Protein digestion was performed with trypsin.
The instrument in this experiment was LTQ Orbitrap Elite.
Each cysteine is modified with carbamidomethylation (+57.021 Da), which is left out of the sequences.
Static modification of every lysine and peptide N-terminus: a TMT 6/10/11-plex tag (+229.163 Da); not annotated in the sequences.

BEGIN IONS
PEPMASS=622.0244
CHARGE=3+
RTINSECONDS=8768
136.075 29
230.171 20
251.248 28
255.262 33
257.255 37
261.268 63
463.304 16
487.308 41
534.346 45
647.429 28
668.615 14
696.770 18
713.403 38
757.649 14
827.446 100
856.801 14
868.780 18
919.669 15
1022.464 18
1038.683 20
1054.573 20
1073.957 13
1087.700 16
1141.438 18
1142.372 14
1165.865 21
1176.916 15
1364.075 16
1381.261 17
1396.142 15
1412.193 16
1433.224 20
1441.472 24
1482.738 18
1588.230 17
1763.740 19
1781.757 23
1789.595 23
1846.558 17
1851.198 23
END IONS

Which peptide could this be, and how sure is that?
{"GLSPENLNYLASK": "99%"}

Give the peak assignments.
mz,ion
136.075,immonium Y
230.171,tag ion
463.304,y(2)
487.308,b(3)
534.346,y(3)
647.429,y(4)
713.403,b(5)
827.446,b(6)
1054.573,b(8)

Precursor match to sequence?
m/z (calc) = 622.0242; error = +0.3 ppm.